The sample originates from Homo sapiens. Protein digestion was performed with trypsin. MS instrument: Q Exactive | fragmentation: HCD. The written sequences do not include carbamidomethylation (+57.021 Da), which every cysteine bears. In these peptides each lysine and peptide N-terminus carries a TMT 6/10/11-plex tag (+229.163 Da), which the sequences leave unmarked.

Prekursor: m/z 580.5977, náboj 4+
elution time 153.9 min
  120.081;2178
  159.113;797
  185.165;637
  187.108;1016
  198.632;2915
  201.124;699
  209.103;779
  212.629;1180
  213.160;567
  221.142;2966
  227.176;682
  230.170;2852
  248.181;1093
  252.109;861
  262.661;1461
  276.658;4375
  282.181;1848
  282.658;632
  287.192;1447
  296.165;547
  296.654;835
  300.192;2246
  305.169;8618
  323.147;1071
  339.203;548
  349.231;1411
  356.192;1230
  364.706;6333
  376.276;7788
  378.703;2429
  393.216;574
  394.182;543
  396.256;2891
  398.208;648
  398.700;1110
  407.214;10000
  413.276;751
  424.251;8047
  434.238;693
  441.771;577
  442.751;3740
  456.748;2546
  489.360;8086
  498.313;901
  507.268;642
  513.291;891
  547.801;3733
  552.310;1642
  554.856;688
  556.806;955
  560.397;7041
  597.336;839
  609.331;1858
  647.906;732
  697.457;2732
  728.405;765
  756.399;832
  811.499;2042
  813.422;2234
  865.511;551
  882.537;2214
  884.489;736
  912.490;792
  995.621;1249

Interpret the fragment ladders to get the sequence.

Taking the precursor at m/z 580.5977 with its charge of 4+, we get a neutral mass of 2318.362 Da.

y series, C-terminal end first, starting from the mass of water plus a proton (19.018):
y1 376.276: +357.258 = K(+229.16)
y2 489.360: +113.084 = L/I
y3 560.397: +71.037 = A
y4 697.457: +137.060 = H
y5 811.499: +114.042 = N
y6 882.537: +71.038 = A
y7 995.621: +113.084 = L/I
The gap from the last y ion to the whole peptide (MH+) is 1323.75, which corresponds to an open gap

b series, N-terminal residue first, counted from a proton (1.007):
b1 287.192: +286.185 = G with the terminal +229.16
b2 424.251: +137.059 = H
b3 552.310: +128.059 = Q
b4 609.331: +57.021 = G
b5 756.399: +147.068 = F
b6 813.422: +57.023 = G
b7 912.490: +99.068 = V

Across the two ladders, b 912.490 to the complement of y 995.621: 412.27 = an open gap

Result: GHQGFGV<gap 412.27>LANHALK, incomplete where a mass is shown. Each L may be isoleucine.

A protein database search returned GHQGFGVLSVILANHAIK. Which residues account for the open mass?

412.27: LSVI, 412.269 by calculation
Its calculated mass is 2318.363 Da, and the precursor gives 2318.362.

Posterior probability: 99%
Ion assignments: 120.08 = imm(F), 159.11 = int SV-CO, 185.17 = int VL-CO, 187.11 = int SV, 201.12 = int LS, 209.10 = int HA, 212.63 = b2++, 213.16 = int VL, 227.18 = int IL, 230.17 = tag ion, 252.11 = int NH, 276.66 = b3++, 282.18 = int VLS-H2O, 287.19 = b1, 296.17 = b4-H2O++, 296.65 = b4-NH3++, 300.19 = int VLS, 305.17 = b4++, 323.15 = int HQG, 349.23 = y4++, 376.28 = y1, 378.70 = b5++, 394.18 = int ANHA, 396.26 = a2, 398.21 = b6-H2O++, 398.70 = b6-NH3++, 407.21 = b6++, 413.28 = int LSVI, 424.25 = b2, 441.77 = y6++, 456.75 = b7++, 489.36 = y2, 498.31 = y7++, 513.29 = b8++, 547.80 = b9-H2O++, 552.31 = b3, 554.86 = y8++, 556.81 = b9++, 560.40 = y3, 597.34 = b10-H2O++, 609.33 = b4, 647.91 = y10++, 697.46 = y4, 728.41 = a5, 756.40 = b5, 811.50 = y5, 813.42 = b6, 865.51 = y6-NH3, 882.54 = y6, 884.49 = a7, 912.49 = b7, 995.62 = y7